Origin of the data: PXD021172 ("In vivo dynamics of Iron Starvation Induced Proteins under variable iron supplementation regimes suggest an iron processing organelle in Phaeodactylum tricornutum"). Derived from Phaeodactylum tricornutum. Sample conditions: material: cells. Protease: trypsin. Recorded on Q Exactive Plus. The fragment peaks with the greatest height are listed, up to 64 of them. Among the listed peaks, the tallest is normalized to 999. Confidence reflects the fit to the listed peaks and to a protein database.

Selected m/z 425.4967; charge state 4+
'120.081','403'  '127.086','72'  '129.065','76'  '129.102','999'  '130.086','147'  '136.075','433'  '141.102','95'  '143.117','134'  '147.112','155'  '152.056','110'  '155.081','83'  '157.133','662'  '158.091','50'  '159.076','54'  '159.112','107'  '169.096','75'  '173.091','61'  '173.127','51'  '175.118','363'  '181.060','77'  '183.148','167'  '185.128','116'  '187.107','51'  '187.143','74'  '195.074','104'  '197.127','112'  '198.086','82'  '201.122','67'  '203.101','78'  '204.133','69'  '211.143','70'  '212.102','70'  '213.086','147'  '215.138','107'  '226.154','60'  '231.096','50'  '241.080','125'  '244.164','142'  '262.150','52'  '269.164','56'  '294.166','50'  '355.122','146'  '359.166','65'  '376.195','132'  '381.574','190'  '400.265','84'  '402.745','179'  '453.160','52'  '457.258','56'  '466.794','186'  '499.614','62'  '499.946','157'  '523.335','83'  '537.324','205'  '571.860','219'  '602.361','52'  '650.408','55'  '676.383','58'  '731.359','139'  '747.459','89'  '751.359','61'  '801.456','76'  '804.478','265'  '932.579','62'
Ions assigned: [(147.112, "y1 +K"), (244.164, "y2 +P"), (400.265, "y3 +R"), (537.324, "y4 +H"), (269.164, "y4++"), (650.408, "y5 +L"), (747.459, "y6 +P"), (804.478, "y7 +G"), (402.745, "y7++"), (932.579, "y8 +K"), (466.794, "y8++"), (523.335, "y9++ +L"), (571.860, "y10++ +P"), (381.574, "y10+++"), (185.128, "b2 +AI"), (129.102, "y1-H2O"), (130.086, "y1-NH3"), (226.154, "y2-H2O"), (157.133, "a2")]
Putative peptide: AIQEDPLKGPLHRPK [almost certain, 99%]
Modified residues: none | Elemental formula: C76H127N23O21 | Mass error: +0.0 ppm | Cleavages seen: 11 of 14 | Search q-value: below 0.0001 | Protein's organism: Phaeodactylum tricornutum | Residues whose order the peaks leave open: A1-I2, Q3-D5